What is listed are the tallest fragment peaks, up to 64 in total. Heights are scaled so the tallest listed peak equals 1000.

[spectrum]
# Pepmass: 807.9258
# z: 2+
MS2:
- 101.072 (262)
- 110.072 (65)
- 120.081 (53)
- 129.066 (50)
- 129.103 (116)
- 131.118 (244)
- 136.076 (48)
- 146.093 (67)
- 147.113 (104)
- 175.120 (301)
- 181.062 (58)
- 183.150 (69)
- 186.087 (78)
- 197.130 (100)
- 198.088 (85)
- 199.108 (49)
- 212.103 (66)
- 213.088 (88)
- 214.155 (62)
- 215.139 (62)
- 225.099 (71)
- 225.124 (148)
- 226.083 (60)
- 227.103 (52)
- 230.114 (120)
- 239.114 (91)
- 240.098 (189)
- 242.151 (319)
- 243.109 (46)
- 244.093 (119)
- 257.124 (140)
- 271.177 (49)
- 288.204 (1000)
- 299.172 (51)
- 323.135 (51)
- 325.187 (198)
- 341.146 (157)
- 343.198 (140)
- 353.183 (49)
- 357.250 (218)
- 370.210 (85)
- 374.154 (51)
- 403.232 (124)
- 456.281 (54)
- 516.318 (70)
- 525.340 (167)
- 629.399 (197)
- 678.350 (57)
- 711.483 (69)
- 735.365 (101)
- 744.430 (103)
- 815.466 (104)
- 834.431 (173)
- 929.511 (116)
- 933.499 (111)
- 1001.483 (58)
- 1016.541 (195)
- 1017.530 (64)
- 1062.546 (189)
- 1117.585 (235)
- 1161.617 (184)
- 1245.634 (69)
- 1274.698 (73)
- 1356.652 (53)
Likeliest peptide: LQQQTSNADIIDIR 99%
Modified residues: none
Mass error: -0.2 ppm
Share of listed intensity explained: 49%
Backbone bonds with an ion: 12 of 13
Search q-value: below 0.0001
Neutral mass: 1613.837 Da
Order not fixed by the main ion series: L1-Q2
Ions assigned:
y2: 288.204
b2: 242.151
y1: 175.120
immonium Q: 101.072
y10: 1117.585
y5: 629.399
y9: 1016.541
b2-NH3: 225.124
int. QQ: 257.124
y3: 403.232
int. QT: 230.114
y8: 929.511
y7: 815.466
y6: 744.430
b3: 370.210
int. NA: 186.087
y4: 516.318
int. QT-H2O: 212.103
a2: 214.155
y12-H2O++: 678.350
b3-NH3: 353.183
y2-NH3: 271.177

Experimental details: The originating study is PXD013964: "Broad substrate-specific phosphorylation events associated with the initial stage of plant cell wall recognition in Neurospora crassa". Species of origin: Neurospora crassa. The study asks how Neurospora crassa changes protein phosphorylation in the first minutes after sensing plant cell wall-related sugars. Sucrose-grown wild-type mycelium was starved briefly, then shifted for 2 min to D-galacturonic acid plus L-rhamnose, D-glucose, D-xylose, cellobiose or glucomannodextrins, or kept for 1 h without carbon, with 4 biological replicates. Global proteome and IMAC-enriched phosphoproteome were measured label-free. The sample: strain: FGSC 2489; genotype: wild type; medium: Vogel's salts, pre-grown on 2% sucrose; treatment: D-xylose; dose: 2 mM; time: 2 minute. Protein cleavage by trypsin. MS used: Q Exactive.